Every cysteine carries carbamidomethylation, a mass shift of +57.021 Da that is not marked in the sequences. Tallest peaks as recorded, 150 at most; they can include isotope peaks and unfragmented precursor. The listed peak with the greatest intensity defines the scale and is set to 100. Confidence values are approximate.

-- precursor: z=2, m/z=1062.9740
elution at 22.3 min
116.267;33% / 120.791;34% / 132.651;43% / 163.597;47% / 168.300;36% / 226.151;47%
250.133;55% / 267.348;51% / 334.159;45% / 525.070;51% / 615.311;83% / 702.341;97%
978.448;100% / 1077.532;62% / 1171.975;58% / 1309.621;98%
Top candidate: AEDNADTVTMVFESPNQEK
Certainty: 90%
Next best: n/a
Elemental formula: C88H137N23O36S
Calculated monoisotopic mass: 2123.9317 Da
Explained intensity: 47%
Bond coverage: 5 of 18
Stretches of unproven order: A1-V8, T9-M10, F12-E13, P15-K19
Fragment matches:
y5: 615.311
y6: 702.341
y8: 978.448
y9: 1077.532
y11: 1309.621

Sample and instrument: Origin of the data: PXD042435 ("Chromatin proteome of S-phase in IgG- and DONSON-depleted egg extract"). The sample was obtained from Xenopus laevis. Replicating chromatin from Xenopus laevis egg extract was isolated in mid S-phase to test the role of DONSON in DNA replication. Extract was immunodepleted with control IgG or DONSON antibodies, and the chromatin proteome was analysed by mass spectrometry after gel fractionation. Recorded for this sample: material: egg extract replicating chromatin; fraction: band 09. The peptides result from digestion with trypsin. Instrument for these spectra: Orbitrap Fusion Lumos.